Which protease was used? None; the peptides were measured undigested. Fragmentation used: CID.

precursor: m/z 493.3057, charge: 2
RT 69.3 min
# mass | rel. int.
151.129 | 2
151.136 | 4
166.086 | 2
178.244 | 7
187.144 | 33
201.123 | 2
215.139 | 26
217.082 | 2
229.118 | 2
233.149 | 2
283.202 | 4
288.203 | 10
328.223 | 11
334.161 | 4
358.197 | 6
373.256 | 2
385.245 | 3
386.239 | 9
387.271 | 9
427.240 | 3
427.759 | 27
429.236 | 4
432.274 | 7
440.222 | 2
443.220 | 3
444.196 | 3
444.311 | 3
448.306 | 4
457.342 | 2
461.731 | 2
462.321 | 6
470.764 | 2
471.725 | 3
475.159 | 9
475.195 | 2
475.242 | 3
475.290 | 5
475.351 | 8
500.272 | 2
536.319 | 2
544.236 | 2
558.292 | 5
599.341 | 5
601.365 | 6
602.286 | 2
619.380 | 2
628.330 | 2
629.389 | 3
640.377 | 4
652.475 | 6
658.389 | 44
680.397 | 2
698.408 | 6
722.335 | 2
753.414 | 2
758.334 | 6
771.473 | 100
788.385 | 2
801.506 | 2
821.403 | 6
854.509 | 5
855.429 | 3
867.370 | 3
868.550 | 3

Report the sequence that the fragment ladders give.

At charge 2+, a precursor m/z of 493.3057 gives a neutral mass of 984.597 Da.

For the y series, read from the C-terminus and start from water plus a proton (19.018):
y2 288.203: +269.185 = perhaps L/I + R (order unknown)
y3 387.271: +99.068 = V
y5 601.365: +214.094 = perhaps D + V (order unknown)
y6 658.389: +57.024 = G
y7 771.473: +113.084 = L/I
Delta (MH+ - last y): 214.13 = perhaps L/I + T (order unknown)

b series read N-terminus first; origin at a proton (1.007):
b2 215.139: +214.132 = perhaps L/I + T (order unknown)
b3 328.223: +113.084 = L/I
b4 385.245: +57.022 = G
b5 500.272: +115.027 = D
b6 599.341: +99.069 = V
b7 698.408: +99.067 = V
b8 854.509: +156.101 = R
Last b ion to MH+ minus water: 113.08 = L/I

Sequence with mass gaps: [214.132 Da]LGDVVRL. Mass does not tell L from I, so L stands for either.

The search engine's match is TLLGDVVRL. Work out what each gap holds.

The gap of 214.132 is TL, calculated 214.132.
The whole peptide comes to 984.597 Da, against 984.597 measured.

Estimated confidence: confident, 99%
Annotation:
y7 771.473
y6 658.389
a2 187.144
b8^2 427.759
b2 215.139
b3 328.223
y2 288.203
y3 387.271
y7^2 386.239
y5 601.365
b7 698.408
b6 599.341
b8 854.509
y6-H2O 640.377
b4 385.245
b5 500.272
b7-H2O 680.397